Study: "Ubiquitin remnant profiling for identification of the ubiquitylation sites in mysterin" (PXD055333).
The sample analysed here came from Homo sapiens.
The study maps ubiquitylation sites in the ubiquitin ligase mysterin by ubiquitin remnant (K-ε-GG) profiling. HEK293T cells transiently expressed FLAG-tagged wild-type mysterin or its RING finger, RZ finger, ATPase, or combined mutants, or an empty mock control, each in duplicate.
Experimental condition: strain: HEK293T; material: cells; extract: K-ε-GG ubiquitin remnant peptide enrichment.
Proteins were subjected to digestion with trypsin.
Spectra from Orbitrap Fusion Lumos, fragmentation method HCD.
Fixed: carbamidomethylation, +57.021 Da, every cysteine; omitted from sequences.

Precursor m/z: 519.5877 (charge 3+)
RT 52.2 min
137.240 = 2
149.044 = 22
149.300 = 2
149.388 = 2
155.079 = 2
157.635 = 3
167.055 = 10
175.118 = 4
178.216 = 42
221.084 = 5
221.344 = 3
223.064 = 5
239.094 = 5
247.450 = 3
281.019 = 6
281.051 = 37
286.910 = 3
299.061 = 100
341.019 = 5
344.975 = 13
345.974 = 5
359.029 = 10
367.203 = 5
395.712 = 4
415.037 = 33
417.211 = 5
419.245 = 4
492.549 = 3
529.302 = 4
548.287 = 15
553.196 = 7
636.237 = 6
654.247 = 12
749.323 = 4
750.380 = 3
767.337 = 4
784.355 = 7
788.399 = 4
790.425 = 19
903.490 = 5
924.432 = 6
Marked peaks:
175.118 → y1
419.245 → y3
548.287 → y4
790.425 → y5
395.712 → y5 2+
903.490 → y6
553.196 → b5
654.247 → b6
767.337 → b7
636.237 → b6-H2O
749.323 → b7-H2O
Putative IDs:
* HGNEDTIK[GG]EMLR (confidence 0.99)
Modifications: a diglycine remnant of ubiquitin on K8
Formula: C63H105N21O23S
Theoretical neutral mass: 1555.7413 Da
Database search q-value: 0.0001
Protein match: Pre-mRNA-splicing factor SYF1 (XAB2, Q9HCS7)
Residues whose order the peaks leave open: H1-D5, M10-L11